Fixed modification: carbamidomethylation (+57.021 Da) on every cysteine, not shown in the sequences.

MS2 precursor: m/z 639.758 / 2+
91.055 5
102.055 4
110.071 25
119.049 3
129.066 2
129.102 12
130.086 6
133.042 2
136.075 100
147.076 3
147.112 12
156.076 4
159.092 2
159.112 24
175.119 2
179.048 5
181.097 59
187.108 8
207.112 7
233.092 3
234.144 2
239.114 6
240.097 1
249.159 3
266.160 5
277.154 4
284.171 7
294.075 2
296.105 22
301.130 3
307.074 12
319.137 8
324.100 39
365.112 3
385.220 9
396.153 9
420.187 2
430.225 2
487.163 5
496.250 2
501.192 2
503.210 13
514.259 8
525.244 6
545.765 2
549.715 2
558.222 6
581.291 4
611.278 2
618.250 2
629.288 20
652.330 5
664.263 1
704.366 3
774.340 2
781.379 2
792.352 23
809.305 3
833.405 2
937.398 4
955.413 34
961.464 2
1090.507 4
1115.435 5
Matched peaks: 147.112 y1 +K, 284.171 y2 +H, 385.220 y3 +T, 514.259 y4 +E, 629.288 y5 +N(deam), 792.352 y6 +Y, 955.413 y7 +Y, 1115.435 y8 +C, 558.222 y8^2, 324.100 b2 +YC, 487.163 b3 +Y, 129.102 y1-H2O, 130.086 y1-NH3, 266.160 y2-H2O, 496.250 y4-H2O, 611.278 y5-H2O, 774.340 y6-H2O, 937.398 y7-H2O, 549.715 y8-NH3^2, 296.105 a2, 239.114 int(TH), 102.055 E immonium, 110.071 H immonium, 133.042 C(cam) immonium, 136.075 Y immonium
Peptide call: YCYYN(deam)ETHK
Probability correct: 99%
Modifications: deamidation on N5 | Calculated mass: 1277.5023 Da | Share of listed intensity explained: 62% | Cleavages seen: 8 of 8 | From protein: RNA cytidine acetyltransferase (NAT10, Q9H0A0) | Residues: 104-112 | Taxon: Homo sapiens | Measured neutral mass: 1277.501 Da | Residues whose order the peaks leave open: none

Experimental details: The sample under study is from Homo sapiens. Recorded for this sample: strain: K562; treatment: none (nuclear proteome); extract: nuclear extract, FASP digest; method: label-free, SAX fractionation; fraction: SAX pH 6. Digestion protease: trypsin. Fragmentation was done with HCD.